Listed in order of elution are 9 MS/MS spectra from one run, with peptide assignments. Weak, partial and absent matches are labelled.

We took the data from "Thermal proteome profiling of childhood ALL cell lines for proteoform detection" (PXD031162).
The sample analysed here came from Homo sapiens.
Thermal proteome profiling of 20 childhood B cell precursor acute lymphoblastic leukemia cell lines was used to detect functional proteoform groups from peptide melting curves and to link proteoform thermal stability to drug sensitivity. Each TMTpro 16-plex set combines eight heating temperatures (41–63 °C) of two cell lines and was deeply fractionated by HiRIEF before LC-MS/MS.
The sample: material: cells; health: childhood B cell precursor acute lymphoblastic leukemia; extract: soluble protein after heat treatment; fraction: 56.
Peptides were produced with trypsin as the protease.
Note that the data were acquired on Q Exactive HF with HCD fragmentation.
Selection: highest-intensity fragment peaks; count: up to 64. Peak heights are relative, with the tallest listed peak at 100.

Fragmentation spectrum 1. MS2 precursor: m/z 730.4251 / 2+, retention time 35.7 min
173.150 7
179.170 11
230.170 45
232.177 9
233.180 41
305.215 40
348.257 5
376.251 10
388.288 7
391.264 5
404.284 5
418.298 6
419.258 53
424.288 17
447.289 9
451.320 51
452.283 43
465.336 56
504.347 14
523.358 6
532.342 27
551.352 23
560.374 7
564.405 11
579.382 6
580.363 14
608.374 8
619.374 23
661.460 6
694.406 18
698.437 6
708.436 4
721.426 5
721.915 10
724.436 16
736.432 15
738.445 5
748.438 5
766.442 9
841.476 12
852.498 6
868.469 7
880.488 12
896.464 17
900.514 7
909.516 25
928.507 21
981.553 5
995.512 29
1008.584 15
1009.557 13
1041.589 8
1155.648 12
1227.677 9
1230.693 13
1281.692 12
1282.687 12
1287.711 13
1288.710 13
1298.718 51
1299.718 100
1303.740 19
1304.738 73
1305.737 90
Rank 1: unknown

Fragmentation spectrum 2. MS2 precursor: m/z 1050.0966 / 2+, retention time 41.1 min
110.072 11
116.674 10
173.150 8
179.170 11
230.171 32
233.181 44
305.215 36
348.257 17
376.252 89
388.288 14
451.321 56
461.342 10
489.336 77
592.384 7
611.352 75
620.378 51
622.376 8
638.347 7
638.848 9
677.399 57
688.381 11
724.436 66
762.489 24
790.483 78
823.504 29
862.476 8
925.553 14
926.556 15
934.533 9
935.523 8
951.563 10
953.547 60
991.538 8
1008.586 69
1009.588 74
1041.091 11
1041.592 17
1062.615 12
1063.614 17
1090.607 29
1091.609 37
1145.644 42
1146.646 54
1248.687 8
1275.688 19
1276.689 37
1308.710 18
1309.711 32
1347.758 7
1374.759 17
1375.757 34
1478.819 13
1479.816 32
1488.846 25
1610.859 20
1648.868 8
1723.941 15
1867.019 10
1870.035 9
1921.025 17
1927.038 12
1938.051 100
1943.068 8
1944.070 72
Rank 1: [TMTpro]-ALMGLYHGQVLC[Carbamidomethyl]K[TMTpro] via the M+1 peak - 0.99
Peaks accounted for: imm(H) = 110.072; intact tag = 305.215; a1 = 348.257; b1 = 376.252; y1 = 451.321; a2 = 461.342; b2 = 489.336; a3 = 592.384; y2 = 611.352; b3 = 620.378; b9(2+) = 638.347; b9(2+) isotope = 638.848; b4 = 677.399; y3 = 724.436; a5 = 762.489; b5 = 790.483; y4 = 823.504; a6 = 925.553; a6 isotope = 926.556; y5-17 = 934.533; y5 = 951.563; b6 = 953.547; y6 = 1008.586; y6 isotope = 1009.588; precursor-17(2+) = 1041.091; precursor-17(2+) isotope = 1041.592; a7 = 1062.615; a7 isotope = 1063.614; b7 = 1090.607; b7 isotope = 1091.609; y7 = 1145.644; y7 isotope = 1146.646; b9 = 1275.688; b9 isotope = 1276.689; y8 = 1308.710; y8 isotope = 1309.711; b10 = 1374.759; b10 isotope = 1375.757; y10 = 1478.819; y10 isotope = 1479.816

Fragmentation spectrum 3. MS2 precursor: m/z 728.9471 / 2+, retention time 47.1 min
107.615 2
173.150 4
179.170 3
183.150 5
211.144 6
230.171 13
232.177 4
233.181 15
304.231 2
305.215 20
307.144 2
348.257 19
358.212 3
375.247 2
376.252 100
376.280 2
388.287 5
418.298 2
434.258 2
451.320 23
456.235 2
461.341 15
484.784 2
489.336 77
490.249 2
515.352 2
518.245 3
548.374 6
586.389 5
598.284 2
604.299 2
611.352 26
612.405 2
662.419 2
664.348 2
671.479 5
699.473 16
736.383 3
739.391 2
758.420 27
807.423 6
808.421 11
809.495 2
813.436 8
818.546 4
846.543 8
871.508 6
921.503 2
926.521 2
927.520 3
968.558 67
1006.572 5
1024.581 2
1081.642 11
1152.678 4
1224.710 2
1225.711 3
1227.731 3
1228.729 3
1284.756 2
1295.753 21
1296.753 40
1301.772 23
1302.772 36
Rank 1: [TMTpro]-ALPLFC[Carbamidomethyl]K[TMTpro] - 0.99
Peaks accounted for: internal LP-28 = 183.150; internal LP = 211.144; intact tag = 305.215; a1 = 348.257; internal PLF = 358.212; b1 = 376.252; y1 = 451.320; a2 = 461.341; y5(2+) = 484.784; b2 = 489.336; internal PLFC[Carbamidomethyl] = 518.245; b3 = 586.389; y2 = 611.352; a4 = 671.479; b4 = 699.473; y3 = 758.420; a5 = 818.546; b5 = 846.543; y4 = 871.508; y5 = 968.558; b6 = 1006.572; y6 = 1081.642

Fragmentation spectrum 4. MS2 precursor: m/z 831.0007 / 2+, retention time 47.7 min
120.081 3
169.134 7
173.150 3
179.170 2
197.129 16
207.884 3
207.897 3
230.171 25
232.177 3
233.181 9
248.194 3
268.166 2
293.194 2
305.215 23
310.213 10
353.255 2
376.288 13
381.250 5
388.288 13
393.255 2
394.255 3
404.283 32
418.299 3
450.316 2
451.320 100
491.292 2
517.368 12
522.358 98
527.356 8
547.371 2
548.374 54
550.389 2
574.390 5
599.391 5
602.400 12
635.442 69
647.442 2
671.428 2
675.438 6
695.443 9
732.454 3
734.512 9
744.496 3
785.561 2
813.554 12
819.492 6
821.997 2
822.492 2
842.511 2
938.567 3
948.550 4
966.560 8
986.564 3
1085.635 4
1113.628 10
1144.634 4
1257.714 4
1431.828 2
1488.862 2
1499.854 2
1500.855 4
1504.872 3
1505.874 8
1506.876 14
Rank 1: [TMTpro]-VIGTGSFFPK[TMTpro] - 0.99
Peaks accounted for: imm(F) = 120.081; intact tag = 305.215; a1 = 376.288; b1 = 404.283; y1 = 451.320; b2 = 517.368; y2 = 548.374; b3 = 574.390; a4 = 647.442; b4 = 675.438; y3 = 695.443; b5 = 732.454; b6 = 819.492; precursor-18(2+) = 821.997; precursor-17(2+) = 822.492; y4 = 842.511; a7 = 938.567; b7-18 = 948.550; b7 = 966.560; y6 = 986.564; a8 = 1085.635; b8 = 1113.628; y8 = 1144.634; y9 = 1257.714

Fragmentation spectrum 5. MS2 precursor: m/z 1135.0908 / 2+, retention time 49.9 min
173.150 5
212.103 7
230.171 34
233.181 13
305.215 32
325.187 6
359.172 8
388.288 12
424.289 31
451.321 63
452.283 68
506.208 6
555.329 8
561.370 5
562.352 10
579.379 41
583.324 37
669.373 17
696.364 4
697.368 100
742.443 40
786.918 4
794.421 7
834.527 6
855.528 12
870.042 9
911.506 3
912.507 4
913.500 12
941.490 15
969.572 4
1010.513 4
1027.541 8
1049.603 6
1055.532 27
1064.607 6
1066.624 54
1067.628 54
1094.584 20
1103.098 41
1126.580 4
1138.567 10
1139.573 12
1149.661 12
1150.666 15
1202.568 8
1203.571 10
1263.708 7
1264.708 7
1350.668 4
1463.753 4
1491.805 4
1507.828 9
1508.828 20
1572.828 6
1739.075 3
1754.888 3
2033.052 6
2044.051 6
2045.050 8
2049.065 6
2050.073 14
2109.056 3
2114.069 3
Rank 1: [TMTpro]-FMNPFNM[Oxidation]PNLYQK[TMTpro] via the M+1 peak - 0.85; alternatively none of these - 0.15
Peaks accounted for: internal NP = 212.103; intact tag = 305.215; internal PNL = 325.187; internal NPF = 359.172; a1 = 424.289; y1 = 451.321; b1 = 452.283; internal PFNM[Oxidation] = 506.208; a2 = 555.329; y2-18 = 561.370; y2-17 = 562.352; y2 = 579.379; b2 = 583.324; a3 = 669.373; b3 = 697.368; y3 = 742.443; b4 = 794.421; y4 = 855.528; a5 = 913.500; b5 = 941.490; y5 = 969.572; a6 = 1027.541; y6-17 = 1049.603; b6 = 1055.532; y6 = 1066.624; y6 isotope = 1067.628; b7-64 = 1138.567; b7-64 isotope = 1139.573; y7-64 = 1149.661; y7-64 isotope = 1150.666; b7 = 1202.568; b7 isotope = 1203.571; y8-64 = 1263.708; y8-64 isotope = 1264.708; y10-64 = 1507.828; y10-64 isotope = 1508.828

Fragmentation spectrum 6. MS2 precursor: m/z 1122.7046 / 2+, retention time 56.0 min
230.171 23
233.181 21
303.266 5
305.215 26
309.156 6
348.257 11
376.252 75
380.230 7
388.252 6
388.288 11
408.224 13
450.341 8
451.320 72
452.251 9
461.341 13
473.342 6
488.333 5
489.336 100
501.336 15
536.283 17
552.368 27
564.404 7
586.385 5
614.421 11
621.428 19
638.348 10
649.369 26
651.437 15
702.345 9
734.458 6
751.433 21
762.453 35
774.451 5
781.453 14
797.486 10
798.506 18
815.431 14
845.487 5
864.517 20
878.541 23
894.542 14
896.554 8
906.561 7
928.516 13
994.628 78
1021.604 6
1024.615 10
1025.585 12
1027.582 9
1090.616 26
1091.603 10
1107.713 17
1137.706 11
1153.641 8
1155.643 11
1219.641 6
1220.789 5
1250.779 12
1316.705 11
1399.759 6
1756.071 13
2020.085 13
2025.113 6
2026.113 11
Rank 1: [TMTpro]-ALPPNVQIIPVFVTK[TMTpro] - 0.99
Peaks accounted for: intact tag = 305.215; internal PPN = 309.156; a1 = 348.257; b1 = 376.252; internal PPNV = 408.224; y1 = 451.320; a2 = 461.341; b2 = 489.336; internal PPNVQ = 536.283; y2 = 552.368; b3 = 586.385; internal PPNVQI = 649.369; y3 = 651.437; b5 = 797.486; y4 = 798.506; y13(2+) = 878.541; b6 = 896.554; y6 = 994.628; b7 = 1024.615; y7 = 1107.713; b8 = 1137.706; y8 = 1220.789; b9 = 1250.779; y13 = 1756.071

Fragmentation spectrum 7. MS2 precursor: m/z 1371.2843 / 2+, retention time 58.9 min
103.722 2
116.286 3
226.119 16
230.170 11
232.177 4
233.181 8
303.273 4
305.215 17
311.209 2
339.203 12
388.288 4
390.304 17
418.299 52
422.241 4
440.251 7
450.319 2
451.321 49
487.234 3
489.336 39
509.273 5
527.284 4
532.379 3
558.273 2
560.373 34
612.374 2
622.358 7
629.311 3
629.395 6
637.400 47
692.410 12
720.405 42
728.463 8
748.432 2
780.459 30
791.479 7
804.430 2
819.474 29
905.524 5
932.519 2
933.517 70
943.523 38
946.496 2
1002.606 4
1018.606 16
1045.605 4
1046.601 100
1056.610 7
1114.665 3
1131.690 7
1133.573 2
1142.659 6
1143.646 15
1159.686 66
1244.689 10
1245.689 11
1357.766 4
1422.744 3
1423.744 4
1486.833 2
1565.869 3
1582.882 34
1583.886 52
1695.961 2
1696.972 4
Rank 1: [TMTpro]-LAAC[Carbamidomethyl]VNLIPQITSIYE[Methyl]WK[TMTpro] - 0.90
Peaks accounted for: internal PQ = 226.119; intact tag = 305.215; internal IPQ = 339.203; a1 = 390.304; b1 = 418.299; internal PQIT = 440.251; y1 = 451.321; internal C[Carbamidomethyl]VNL = 487.234; b2 = 489.336; internal PQITS = 527.284; a3 = 532.379; b3 = 560.373; y2 = 637.400; a4 = 692.410; b4 = 720.405; y3 = 780.459; a5 = 791.479; b5 = 819.474; a6 = 905.524; b6 = 933.517; y4 = 943.523; a7 = 1018.606; b7 = 1046.601; y5 = 1056.610; a8 = 1131.690; b8-17 = 1142.659; y6 = 1143.646; b8 = 1159.686; y7 = 1244.689; y7 isotope = 1245.689; y8 = 1357.766; y10-17 = 1565.869; y10 = 1582.882; y10 isotope = 1583.886; y11 = 1695.961; y11 isotope = 1696.972

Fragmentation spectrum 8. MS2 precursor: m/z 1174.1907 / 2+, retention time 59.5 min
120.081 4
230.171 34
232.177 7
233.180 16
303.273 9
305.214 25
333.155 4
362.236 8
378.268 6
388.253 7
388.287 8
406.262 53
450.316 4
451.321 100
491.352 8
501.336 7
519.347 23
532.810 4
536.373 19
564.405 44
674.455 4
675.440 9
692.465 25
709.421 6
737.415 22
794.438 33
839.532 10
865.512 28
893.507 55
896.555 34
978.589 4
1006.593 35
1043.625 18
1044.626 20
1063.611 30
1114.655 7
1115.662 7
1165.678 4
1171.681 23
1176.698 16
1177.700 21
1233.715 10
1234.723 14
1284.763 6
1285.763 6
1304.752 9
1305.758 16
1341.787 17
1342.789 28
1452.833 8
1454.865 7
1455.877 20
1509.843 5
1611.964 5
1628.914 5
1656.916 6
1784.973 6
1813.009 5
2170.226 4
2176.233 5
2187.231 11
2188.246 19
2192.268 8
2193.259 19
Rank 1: [TMTpro]-TIW[Dioxidation]GVLGLGAFGFQLK[TMTpro] - 0.90
Peaks accounted for: imm(F) = 120.081; intact tag = 305.214; internal GFQ = 333.155; a1 = 378.268; b1 = 406.262; y1 = 451.321; a2 = 491.352; b2-18 = 501.336; b2 = 519.347; y2 = 564.405; y3-18 = 674.455; y3-17 = 675.440; y3 = 692.465; a3 = 709.421; b3 = 737.415; b4 = 794.438; y4 = 839.532; a5 = 865.512; b5 = 893.507; y5 = 896.555; a6 = 978.589; b6 = 1006.593; y6 = 1043.625; y6 isotope = 1044.626; b7 = 1063.611; y7 = 1114.655; y7 isotope = 1115.662; precursor-17(2+) = 1165.678; y8 = 1171.681; b8 = 1176.698; b8 isotope = 1177.700; b9 = 1233.715; b9 isotope = 1234.723; y9 = 1284.763; y9 isotope = 1285.763; b10 = 1304.752; y10 = 1341.787; y11 = 1454.865

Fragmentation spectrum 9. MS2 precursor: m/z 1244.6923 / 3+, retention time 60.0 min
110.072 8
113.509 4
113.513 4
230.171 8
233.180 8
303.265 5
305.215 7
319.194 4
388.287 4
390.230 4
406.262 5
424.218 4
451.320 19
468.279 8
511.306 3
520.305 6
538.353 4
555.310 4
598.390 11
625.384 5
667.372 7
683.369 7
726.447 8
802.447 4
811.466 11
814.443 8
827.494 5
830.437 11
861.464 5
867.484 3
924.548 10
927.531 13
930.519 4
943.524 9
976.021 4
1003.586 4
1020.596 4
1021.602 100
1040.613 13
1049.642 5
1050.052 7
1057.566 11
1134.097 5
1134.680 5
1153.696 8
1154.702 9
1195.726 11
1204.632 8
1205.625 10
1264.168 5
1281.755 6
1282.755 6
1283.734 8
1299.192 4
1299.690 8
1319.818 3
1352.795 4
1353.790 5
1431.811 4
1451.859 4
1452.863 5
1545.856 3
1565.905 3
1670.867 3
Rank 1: [TMTpro]-TNFFLLLQAVNSHC[Carbamidomethyl]FPAFLAIPPTQFK[TMTpro] via the M+2 peak - 0.98
Peaks accounted for: imm(H) = 110.072; intact tag = 305.215; b1 = 406.262; internal PPTQ = 424.218; y1 = 451.320; y6(2+) = 511.306; b2 = 520.305; y2 = 598.390; b3 = 667.372; y3 = 726.447; b4 = 814.443; y4 = 827.494; y5 = 924.548; b5 = 927.531; y6-18 = 1003.586; y6 = 1021.602; b6 = 1040.613; y7 = 1134.680; b7 = 1153.696; b7 isotope = 1154.702; b8 = 1281.755; b8 isotope = 1282.755; b9 = 1352.795; b9 isotope = 1353.790; b10 = 1451.859; b10 isotope = 1452.863; b11 = 1565.905